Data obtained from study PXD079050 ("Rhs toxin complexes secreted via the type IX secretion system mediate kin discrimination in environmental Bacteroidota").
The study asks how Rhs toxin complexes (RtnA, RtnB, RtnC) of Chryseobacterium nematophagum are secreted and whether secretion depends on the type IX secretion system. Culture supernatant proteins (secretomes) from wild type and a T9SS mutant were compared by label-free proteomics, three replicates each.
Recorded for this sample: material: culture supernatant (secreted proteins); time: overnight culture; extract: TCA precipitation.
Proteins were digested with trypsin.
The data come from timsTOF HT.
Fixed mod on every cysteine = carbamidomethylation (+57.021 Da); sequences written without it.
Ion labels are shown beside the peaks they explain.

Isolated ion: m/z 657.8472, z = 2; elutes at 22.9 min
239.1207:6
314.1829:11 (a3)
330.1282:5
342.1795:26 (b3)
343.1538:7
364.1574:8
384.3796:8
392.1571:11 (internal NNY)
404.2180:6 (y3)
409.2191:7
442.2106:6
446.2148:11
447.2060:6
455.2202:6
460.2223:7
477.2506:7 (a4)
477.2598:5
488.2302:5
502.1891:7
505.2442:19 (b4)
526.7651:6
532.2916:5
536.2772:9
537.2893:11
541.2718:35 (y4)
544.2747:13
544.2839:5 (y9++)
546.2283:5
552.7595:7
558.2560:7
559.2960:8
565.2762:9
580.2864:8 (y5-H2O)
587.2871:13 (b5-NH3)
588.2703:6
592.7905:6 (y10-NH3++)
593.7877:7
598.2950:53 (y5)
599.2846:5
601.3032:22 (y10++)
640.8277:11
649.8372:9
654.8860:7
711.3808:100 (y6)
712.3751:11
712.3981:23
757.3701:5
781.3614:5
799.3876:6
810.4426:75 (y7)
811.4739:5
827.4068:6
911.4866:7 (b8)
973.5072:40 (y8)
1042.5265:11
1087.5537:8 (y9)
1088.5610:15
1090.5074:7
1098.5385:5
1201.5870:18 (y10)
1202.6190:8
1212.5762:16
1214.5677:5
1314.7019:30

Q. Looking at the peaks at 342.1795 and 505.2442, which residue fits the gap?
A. Subtraction gives 163.0647, which matches the residue mass of tyrosine (Y) (163.0633).

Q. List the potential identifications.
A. INNYVLGHEQK (very high)

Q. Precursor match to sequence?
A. Using the theoretical m/z of 657.8437, one obtains an error of +5.4 ppm.

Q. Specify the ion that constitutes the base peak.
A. m/z 711.3808 is y6: the last 6 residues (LGHEQK), charge 1+.

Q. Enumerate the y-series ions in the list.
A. y3, y4, y5, y6, y7, y8, y9 and y10.